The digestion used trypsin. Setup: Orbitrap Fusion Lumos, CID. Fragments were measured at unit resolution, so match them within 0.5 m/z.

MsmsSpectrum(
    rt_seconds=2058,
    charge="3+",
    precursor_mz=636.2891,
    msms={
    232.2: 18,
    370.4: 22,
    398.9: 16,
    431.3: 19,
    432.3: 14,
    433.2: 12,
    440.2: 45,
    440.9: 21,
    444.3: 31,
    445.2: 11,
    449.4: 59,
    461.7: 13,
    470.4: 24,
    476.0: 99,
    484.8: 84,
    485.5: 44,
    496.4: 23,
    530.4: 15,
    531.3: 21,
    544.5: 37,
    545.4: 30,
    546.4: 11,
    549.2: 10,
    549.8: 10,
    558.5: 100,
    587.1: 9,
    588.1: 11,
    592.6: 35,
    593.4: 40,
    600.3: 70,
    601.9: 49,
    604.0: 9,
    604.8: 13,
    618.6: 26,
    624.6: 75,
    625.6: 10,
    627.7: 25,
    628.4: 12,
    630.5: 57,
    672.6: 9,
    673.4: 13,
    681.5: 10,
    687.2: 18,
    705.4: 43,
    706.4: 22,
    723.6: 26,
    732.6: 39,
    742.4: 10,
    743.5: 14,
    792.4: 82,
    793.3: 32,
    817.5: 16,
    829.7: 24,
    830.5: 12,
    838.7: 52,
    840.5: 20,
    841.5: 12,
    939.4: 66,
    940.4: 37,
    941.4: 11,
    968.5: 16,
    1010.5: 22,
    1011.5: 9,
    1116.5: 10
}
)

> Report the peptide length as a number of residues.
15 residues long.

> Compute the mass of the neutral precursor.
1905.845 Da, found by subtracting 1.00728 from the m/z and multiplying the difference by 3.

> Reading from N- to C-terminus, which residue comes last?
Residue: arginine (R).

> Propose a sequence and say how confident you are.
(tmt)-EHQDGTAFSC(cam)TPDGR (confident)

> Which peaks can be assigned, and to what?
558.5 b8 2+
476.0 b7-H2O 2+
484.8 b7 2+
792.4 y7
939.4 y8
449.4 b6 2+
630.5 precursor-H2O 3+
838.7 b13 2+
601.9 b9 2+
705.4 y6
732.6 b11 2+
940.4 y8 isotope
793.3 y7 isotope
444.3 y4
545.4 y5
723.6 b11-H2O 2+
470.4 y8 2+
496.4 b2
370.4 b4 2+
1010.5 y9
232.2 y2
968.5 b7
398.9 b5 2+
546.4 y5 isotope
445.2 y4 isotope
1011.5 y9 isotope

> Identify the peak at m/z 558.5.
Assignment for m/z 558.5: b8 2+, i.e. the first 8 residues (EHQDGTAF), charge 2+.

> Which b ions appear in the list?
b2, b4, b5, b6, b7, b8, b9, b11 and b13.